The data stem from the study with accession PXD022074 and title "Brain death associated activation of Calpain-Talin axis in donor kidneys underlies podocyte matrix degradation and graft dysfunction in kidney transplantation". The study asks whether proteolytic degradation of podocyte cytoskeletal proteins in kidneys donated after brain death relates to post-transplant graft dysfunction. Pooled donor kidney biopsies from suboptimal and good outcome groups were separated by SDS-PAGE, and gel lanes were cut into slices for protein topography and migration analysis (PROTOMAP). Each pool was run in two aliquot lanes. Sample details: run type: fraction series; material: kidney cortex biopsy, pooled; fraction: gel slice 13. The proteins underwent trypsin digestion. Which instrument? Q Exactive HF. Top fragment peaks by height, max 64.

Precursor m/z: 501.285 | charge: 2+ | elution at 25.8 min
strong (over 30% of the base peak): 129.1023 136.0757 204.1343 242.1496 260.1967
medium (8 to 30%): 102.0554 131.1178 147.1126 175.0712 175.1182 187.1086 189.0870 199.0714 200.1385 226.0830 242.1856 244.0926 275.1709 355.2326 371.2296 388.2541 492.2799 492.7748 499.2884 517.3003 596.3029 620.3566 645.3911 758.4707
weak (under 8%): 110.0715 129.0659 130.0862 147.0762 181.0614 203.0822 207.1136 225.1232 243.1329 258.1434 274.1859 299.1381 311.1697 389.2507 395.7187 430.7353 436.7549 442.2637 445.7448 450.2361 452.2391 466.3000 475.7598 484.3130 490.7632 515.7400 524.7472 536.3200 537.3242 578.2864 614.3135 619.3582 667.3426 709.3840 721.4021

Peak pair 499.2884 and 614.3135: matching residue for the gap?
For a gap of 115.0251, the match is aspartate (D), with residue mass 115.0269.

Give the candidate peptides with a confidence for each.
KLQEDLQK (85%); else AGDKELQLK (5%)
Different peptides fit this precursor.

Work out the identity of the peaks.
102.0554  immonium E
129.1023  y_1-H2O
130.0862  y_1-NH3
147.1126  y_1
242.1856  b_2
258.1434  y_2-NH3
275.1709  y_2
371.2296  y_3-NH3
388.2541  y_3
492.2799  p-H2O^2
492.7748  p-NH3^2
499.2884  b_4
596.3029  b_5-H2O
614.3135  b_5
709.3840  b_6-H2O